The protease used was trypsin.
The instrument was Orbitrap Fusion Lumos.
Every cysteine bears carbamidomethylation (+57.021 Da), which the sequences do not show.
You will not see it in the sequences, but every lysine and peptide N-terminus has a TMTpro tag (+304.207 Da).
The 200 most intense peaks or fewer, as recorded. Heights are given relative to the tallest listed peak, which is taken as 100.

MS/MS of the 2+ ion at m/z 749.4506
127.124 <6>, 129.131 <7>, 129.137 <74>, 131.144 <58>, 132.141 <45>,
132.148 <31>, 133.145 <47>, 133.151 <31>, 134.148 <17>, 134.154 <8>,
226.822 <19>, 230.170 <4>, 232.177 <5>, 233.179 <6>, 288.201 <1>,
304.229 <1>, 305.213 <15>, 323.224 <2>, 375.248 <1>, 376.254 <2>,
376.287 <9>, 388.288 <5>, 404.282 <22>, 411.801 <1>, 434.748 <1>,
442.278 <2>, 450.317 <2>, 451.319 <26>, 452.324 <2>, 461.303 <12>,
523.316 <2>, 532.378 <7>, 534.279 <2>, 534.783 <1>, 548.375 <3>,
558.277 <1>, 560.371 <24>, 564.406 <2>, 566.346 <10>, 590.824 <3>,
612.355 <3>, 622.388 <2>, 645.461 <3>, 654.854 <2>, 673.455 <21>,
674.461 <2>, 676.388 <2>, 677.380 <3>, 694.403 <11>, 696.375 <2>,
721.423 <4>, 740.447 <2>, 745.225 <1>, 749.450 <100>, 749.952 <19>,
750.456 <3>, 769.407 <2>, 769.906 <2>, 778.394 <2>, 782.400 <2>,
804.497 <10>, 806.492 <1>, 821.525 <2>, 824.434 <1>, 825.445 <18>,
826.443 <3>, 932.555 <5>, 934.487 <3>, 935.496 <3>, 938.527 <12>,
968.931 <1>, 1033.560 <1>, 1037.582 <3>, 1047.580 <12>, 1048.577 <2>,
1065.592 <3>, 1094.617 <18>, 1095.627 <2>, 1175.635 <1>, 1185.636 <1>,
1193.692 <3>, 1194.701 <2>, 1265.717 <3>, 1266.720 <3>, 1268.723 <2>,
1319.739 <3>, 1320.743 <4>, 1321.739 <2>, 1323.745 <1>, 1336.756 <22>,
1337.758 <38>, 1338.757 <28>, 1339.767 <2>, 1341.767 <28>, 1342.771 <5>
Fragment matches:
- 451.319: y1
- 566.346: y2
- 694.403: y3
- 825.445: y4
- 938.527: y5
- 1094.617: y7
- 404.282: b1
- 461.303: b2
- 560.371: b3
- 673.455: b4
- 804.497: b5
- 932.555: b6
- 1047.580: b7
- 676.388: y3-H2O
- 677.380: y3-NH3
- 376.287: a1
- 532.378: a3
- 645.461: a4
- 740.447: p-H2O(2+)
- 749.450: p(2+)
- 305.213: whole tag
- 127.124: reporter ion
- 129.131: reporter ion
- 129.137: reporter ion
- 131.144: reporter ion
- 132.141: reporter ion
- 132.148: reporter ion
- 133.145: reporter ion
- 133.151: reporter ion
- 134.148: reporter ion
- 134.154: reporter ion
- 452.324: y1 isotope
- 674.461: b4 isotope
- 749.952: p(2+) isotope
- 750.456: p(2+) 2nd isotope
- 826.443: y4 isotope
- 1048.577: b7 isotope
- 1095.627: y7 isotope
Leading candidate: VGVIMQDK
Match probability: 0.99
Modifications: only the fixed ones
Molecular formula: C54[13C]14H118N12[15N]4O18S
Share of listed intensity explained: 73%